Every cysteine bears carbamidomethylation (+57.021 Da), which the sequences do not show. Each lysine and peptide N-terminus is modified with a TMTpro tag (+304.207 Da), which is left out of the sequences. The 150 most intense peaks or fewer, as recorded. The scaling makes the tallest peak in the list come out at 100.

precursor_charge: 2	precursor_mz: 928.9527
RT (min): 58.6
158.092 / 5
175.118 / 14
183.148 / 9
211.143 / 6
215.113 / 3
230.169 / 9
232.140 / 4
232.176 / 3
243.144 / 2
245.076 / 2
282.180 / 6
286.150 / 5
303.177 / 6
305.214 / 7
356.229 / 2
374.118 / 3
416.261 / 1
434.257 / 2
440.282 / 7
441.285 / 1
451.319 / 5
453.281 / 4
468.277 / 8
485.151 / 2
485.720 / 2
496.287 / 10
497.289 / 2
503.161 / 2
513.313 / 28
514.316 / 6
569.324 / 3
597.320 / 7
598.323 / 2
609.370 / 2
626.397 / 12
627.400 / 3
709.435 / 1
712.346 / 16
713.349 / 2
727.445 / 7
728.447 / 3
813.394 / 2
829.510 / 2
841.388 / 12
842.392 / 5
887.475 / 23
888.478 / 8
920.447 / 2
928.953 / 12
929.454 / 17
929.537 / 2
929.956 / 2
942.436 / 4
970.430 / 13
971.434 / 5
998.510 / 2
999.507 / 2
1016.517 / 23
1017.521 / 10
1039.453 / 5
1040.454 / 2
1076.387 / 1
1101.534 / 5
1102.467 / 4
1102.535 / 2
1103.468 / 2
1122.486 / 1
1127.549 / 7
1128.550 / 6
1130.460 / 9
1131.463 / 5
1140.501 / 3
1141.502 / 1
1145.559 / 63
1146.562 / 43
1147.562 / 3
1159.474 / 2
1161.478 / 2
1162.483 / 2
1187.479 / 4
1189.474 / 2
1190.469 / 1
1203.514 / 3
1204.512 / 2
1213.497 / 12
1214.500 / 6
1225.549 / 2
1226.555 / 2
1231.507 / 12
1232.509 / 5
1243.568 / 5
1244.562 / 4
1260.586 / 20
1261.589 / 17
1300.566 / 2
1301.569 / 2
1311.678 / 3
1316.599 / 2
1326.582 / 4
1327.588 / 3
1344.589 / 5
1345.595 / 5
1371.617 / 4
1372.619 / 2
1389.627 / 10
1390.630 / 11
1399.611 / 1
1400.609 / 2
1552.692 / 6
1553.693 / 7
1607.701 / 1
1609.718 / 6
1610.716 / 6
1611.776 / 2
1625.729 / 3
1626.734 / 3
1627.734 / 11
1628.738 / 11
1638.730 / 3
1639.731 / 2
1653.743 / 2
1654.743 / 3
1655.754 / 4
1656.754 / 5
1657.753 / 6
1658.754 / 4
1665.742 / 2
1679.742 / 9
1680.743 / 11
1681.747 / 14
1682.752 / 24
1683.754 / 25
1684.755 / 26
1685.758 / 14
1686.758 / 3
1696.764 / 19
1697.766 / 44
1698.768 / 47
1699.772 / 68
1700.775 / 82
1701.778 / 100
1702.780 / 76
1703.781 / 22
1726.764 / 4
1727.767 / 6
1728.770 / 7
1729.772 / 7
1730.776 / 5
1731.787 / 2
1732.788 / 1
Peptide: YEDEECTLPIAGR
Probability: 99%
PTMs: only the fixed ones
Error: -2.1 ppm
Explained intensity: 43%
Bonds covered: 12 of 12
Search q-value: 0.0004
Assigned peaks: y1-NH3 at 158.092 | y1 at 175.118 | y2-NH3 at 215.113 | y2 at 232.140 | internal-PIA at 282.180 | y3-NH3 at 286.150 | y3 at 303.177 | whole tag at 305.214 | internal-EDE at 374.118 | y4 at 416.261 | a1 at 440.282 | a1 isotope at 441.285 | b1 at 468.277 | y5-NH3 at 496.287 | y5-NH3 isotope at 497.289 | internal-EDEE at 503.161 | y5 at 513.313 | y5 isotope at 514.316 | a2 at 569.324 | b2 at 597.320 | b2 isotope at 598.323 | y6-NH3 at 609.370 | y6 at 626.397 | y6 isotope at 627.400 | y7-H2O at 709.435 | b3 at 712.346 | b3 isotope at 713.349 | y7 at 727.445 | y7 isotope at 728.447 | a4 at 813.394 | b4 at 841.388 | b4 isotope at 842.392 | y8 at 887.475 | y8 isotope at 888.478 | p-NH3++ at 920.447 | p++ at 928.953 | p++ isotope at 929.454 | p++ 2nd isotope at 929.956 | a5 at 942.436 | b5 at 970.430 | b5 isotope at 971.434 | y9-H2O at 998.510 | y9-H2O isotope at 999.507 | y9 at 1016.517 | y9 isotope at 1017.521 | a6 at 1102.467 | a6 isotope at 1103.468 | y10-H2O at 1127.549 | y10-H2O isotope at 1128.550 | b6 at 1130.460 | b6 isotope at 1131.463 | y10 at 1145.559 | y10 isotope at 1146.562 | y10 2nd isotope at 1147.562 | a7 at 1203.514 | a7 isotope at 1204.512 | b7-H2O at 1213.497 | b7-H2O isotope at 1214.500 | b7 at 1231.507 | b7 isotope at 1232.509 | y11-NH3 at 1243.568 | y11-NH3 isotope at 1244.562 | y11 at 1260.586 | y11 isotope at 1261.589 | a8 at 1316.599 | b8-H2O at 1326.582 | b8-H2O isotope at 1327.588 | b8 at 1344.589 | b8 isotope at 1345.595 | y12-H2O at 1371.617 | y12-H2O isotope at 1372.619 | y12 at 1389.627 | y12 isotope at 1390.630

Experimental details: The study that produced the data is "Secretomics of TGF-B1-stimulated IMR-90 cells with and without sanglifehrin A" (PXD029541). Sample: Homo sapiens. Recorded for this sample: strain: IMR-90; material: lung fibroblast culture supernatant (secretome); method: TMT multiplexed, Orbitrap Fusion Lumos; extract: tryptic peptides. The peptides result from digestion with trypsin.